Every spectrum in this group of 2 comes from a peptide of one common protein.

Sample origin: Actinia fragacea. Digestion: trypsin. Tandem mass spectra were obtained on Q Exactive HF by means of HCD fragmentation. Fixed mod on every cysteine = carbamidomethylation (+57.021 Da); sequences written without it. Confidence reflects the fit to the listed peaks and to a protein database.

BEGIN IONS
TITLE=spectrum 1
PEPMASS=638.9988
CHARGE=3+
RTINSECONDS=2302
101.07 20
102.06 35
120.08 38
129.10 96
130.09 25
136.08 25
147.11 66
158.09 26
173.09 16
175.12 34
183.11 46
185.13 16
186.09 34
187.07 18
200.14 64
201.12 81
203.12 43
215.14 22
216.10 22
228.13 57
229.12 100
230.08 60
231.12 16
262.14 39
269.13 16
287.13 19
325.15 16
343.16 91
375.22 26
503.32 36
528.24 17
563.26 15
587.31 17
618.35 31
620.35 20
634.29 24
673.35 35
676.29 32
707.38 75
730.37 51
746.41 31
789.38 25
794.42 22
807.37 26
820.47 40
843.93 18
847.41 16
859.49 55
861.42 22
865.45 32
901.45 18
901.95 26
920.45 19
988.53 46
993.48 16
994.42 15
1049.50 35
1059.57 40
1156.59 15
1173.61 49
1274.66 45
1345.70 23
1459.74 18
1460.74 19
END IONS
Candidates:
1. IDNLNATNAELQDKLDK | 99%
Fragment ions: 229.12 is b2, 129.10 is y1-18, 343.16 is b3, 201.12 is a2, 147.11 is y1, 200.14 is int(NL-28), 230.08 is int(DN), 228.13 is int(NL), 859.49 is y7, 730.37 is y13^2, 1173.61 is y10, 988.53 is y8, 1274.66 is y11, 1059.57 is y9, 262.14 is y2, 503.32 is y4, 102.06 is E immonium, 673.35 is y12^2, 186.09 is int(NA), 746.41 is y6, 618.35 is y5, 901.95 is y16^2 13C, 375.22 is y3, 158.09 is int(NA-28), 130.09 is y1-17, 1345.70 is y12, 216.10 is int(TN), 101.07 is Q immonium, 1460.74 is y13 13C, 287.13 is int(NAT), 901.45 is y16^2, 843.93 is y15^2, 1459.74 is y13, 587.31 is y10^2, 325.15 is b3-18, 269.13 is int(NAT-18), 173.09 is int(AT), 1156.59 is y10-17

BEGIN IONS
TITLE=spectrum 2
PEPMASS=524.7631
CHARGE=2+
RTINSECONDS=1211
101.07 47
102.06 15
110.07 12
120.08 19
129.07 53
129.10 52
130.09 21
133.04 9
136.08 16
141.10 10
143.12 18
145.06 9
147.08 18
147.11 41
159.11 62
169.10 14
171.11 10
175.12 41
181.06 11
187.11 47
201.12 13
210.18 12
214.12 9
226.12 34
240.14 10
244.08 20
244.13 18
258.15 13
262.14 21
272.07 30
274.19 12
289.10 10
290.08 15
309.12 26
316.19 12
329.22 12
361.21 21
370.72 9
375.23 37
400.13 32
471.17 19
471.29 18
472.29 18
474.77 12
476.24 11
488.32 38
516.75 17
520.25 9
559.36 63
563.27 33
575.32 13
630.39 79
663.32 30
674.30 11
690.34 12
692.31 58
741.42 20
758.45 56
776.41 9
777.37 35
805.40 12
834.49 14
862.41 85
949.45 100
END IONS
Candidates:
1. VSGLESDVDK | 99%
Fragment ions: 949.45 is y9, 862.41 is y8, 159.11 is a2, 692.31 is y6, 129.10 is y1-18, 187.11 is b2, 147.11 is y1, 226.12 is b3-18, 563.27 is y5, 130.09 is y1-17, 361.21 is y3, 262.14 is y2, 244.13 is b3, 102.06 is E immonium, 169.10 is b2-18, 258.15 is int(SGL), 805.40 is y7, 674.30 is y6-18, 476.24 is y4, 240.14 is int(SGL-18)

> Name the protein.
Major antigen-like (LOC116302482, A0A6P8ILJ0, Actinia tenebrosa).